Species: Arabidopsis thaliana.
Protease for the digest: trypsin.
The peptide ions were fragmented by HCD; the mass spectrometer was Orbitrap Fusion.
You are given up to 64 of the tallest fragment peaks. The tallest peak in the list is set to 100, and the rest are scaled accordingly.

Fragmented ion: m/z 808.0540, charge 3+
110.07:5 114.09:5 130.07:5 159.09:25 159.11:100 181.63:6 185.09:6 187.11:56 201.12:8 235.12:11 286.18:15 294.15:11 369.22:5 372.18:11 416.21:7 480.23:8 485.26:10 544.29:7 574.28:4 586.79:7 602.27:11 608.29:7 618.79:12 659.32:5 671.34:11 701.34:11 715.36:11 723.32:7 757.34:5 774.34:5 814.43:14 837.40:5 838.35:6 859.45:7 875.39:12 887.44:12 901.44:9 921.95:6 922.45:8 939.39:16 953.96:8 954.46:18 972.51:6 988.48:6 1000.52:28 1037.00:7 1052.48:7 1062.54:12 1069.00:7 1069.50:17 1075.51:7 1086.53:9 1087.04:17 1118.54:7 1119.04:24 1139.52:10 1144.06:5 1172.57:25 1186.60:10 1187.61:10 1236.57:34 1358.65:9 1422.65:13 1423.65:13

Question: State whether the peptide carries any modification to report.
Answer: Yes. Reportable: oxidation on M19.

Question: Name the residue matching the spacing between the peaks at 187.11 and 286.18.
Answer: Gap 99.07: valine (V), residue mass 99.07.

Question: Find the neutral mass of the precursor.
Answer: Result 2421.140 Da; calc: (m/z − 1.00728) × 3.

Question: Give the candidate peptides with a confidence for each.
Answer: SVVTEPHHIWPSLTDDQWM[Oxidation]K
ID confidence: 0.99

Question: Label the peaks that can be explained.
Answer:
110.07	H immonium
159.09	W immonium
159.11	a2
185.09	internal-PS
187.11	b2
201.12	internal-VT
235.12	internal-PH
286.18	b3
294.15	y2
369.22	b4-H2O
372.18	internal-PHH
480.23	y3
485.26	internal-PHHI
544.29	y4-CH4SO
586.79	y10-CH4SO^2
608.29	y4
618.79	y10^2
659.32	y5-CH4SO
671.34	internal-PHHIW
723.32	y5
774.34	y6-CH4SO
838.35	y6
859.45	a8
875.39	y7-CH4SO
887.44	b8
939.39	y7
953.96	y15^2
988.48	y8-CH4SO
1000.52	b9
1037.00	y17-CH4SO^2
1052.48	y8
1069.00	y17^2
1069.50	y17^2 13C
1075.51	y9-CH4SO
1086.53	y18-CH4SO^2
1087.04	y18-CH4SO^2 13C
1118.54	y18^2
1139.52	y9
1172.57	y10-CH4SO
1186.60	b10
1187.61	b10 13C
1236.57	y10
1358.65	y11-CH4SO
1422.65	y11
1423.65	y11 13C

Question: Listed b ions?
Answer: b2, b3, b8, b9 and b10.